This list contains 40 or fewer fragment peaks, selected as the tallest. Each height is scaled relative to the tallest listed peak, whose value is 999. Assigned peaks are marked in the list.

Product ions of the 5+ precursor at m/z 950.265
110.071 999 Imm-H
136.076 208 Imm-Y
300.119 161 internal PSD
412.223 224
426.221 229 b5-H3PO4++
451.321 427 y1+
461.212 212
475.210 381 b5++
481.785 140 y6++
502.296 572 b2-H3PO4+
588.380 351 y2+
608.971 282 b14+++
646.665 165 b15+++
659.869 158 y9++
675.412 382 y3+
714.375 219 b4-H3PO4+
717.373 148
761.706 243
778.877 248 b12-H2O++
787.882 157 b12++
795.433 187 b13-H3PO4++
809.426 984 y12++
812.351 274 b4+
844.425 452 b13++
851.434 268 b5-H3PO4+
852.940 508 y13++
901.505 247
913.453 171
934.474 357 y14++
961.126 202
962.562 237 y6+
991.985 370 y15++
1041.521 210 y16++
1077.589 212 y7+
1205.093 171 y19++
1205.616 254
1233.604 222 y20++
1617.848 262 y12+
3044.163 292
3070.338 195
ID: [+304.2071]-QS[+79.9663]PDHPTLGASVLHITENGPTEVDYSPSDIQDSSLSHK[+304.2071]
How sure: 99%
Other possibilities: none found
PTMs: a TMTpro tag on the N-terminus, phosphorylation on S2 and a TMTpro tag on K38 | Elemental formula: C189[13C]14H319N50[15N]4O74P | Explained intensity: 82% | Bond coverage: 19 of 37 | Protein: Microtubule-associated protein 1B (Map1b, P14873) | Organism: Mus musculus | Measured neutral mass: 4746.289 Da | Order taken from the database: Q1-D4, P6-V12, T16-N18, P20-E22, P27-D29, I30-Q31, S33-L35

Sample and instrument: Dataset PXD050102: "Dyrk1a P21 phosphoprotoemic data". Sample: Mus musculus. Sample details: material: whole brain; time: postnatal day 21; extract: phosphopeptide immunoaffinity enrichment. Digest: trypsin. Acquisition details: instrument Orbitrap Fusion, fragmentation HCD.